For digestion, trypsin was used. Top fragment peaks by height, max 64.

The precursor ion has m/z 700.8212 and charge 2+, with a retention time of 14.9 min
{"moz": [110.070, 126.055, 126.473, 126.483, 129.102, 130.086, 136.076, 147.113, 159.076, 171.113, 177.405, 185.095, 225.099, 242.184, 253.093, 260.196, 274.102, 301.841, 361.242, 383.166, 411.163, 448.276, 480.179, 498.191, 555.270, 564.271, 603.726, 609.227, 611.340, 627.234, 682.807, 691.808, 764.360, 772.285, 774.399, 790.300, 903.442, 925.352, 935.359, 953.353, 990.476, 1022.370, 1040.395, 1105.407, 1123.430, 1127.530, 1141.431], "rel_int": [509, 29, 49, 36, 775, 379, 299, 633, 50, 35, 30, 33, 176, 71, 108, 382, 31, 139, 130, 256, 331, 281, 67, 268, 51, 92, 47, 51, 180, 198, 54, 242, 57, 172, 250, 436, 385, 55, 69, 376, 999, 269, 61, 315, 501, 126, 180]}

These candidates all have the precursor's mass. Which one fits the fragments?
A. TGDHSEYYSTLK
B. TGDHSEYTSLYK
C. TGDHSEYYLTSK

A, sequence TGDHSEYYSTLK.

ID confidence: 0.99
Peaks accounted for:
- 147.11: y1
- 260.20: y2
- 361.24: y3
- 448.28: y4
- 611.34: y5
- 774.40: y6
- 903.44: y7
- 990.48: y8
- 1127.53: y9
- 564.27: y9(2+)
- 159.08: b2
- 274.10: b3
- 411.16: b4
- 498.19: b5
- 627.23: b6
- 790.30: b7
- 953.35: b8
- 1040.40: b9
- 1141.43: b10
- 129.10: y1-H2O
- 130.09: y1-NH3
- 242.18: y2-H2O
- 555.27: y9-H2O(2+)
- 480.18: b5-H2O
- 609.23: b6-H2O
- 772.29: b7-H2O
- 935.36: b8-H2O
- 1022.37: b9-H2O
- 1123.43: b10-H2O
- 383.17: a4
- 691.81: parent-H2O(2+)
- 225.10: HS internal
- 253.09: DH internal
- 110.07: immonium H
- 136.08: immonium Y